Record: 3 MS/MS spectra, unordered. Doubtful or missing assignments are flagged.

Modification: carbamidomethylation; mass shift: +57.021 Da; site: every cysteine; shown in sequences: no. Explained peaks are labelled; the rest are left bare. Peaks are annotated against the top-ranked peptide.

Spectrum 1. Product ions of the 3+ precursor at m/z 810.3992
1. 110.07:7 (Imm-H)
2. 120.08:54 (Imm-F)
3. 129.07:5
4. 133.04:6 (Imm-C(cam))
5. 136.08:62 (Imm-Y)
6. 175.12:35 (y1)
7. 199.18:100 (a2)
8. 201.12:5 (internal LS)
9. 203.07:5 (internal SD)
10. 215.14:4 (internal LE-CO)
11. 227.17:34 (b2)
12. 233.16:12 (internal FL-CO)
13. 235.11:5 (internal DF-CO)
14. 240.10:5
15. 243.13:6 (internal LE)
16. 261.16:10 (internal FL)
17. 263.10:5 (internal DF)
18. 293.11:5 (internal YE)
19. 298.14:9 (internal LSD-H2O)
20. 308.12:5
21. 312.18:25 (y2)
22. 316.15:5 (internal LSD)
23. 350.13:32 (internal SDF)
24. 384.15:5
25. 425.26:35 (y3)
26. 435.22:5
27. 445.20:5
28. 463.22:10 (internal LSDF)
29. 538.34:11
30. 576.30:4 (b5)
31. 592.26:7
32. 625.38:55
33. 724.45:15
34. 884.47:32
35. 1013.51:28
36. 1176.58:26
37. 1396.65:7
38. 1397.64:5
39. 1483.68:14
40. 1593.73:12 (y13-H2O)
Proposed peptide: LLSDFLEQTGYYECVSVIHR
Confidence: high
Modified residues: only the fixed ones; Explained intensity: 68%; Bond coverage: 5 of 19; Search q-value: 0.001

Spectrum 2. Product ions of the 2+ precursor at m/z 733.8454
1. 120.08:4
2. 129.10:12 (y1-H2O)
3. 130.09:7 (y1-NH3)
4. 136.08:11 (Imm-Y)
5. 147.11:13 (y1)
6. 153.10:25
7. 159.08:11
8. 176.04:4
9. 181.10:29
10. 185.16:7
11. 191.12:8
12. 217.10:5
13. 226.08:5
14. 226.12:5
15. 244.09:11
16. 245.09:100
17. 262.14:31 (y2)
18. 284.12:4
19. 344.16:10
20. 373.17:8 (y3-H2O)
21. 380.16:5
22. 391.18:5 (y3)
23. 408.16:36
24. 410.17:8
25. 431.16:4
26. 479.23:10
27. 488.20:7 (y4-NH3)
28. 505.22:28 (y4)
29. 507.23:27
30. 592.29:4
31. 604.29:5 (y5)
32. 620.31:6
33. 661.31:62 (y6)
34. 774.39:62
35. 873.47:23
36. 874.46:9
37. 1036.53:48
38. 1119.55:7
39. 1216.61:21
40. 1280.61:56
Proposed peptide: DTPVYVMGVNEDK
Confidence: very high
Modified residues: none; Explained intensity: 25%; Bond coverage: 6 of 12; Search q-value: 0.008

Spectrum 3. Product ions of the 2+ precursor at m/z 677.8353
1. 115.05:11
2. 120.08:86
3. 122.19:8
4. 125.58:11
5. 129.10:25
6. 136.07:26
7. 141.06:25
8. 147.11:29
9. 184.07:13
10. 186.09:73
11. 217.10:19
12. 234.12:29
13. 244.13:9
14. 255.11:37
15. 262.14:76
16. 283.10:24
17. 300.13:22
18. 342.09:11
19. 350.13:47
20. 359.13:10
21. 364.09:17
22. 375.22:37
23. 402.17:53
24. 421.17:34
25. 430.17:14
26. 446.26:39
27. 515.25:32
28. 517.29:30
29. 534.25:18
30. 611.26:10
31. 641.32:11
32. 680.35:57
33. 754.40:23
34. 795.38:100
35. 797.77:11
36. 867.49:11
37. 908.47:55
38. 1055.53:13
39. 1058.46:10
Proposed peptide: no confident match

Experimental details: The sample was taken from Saccharomycopsis capsularis. Protease for the digest: trypsin. Acquisition instrument: Q Exactive. Fragment peaks have been charge-reduced to 1+ wherever their charge could be determined.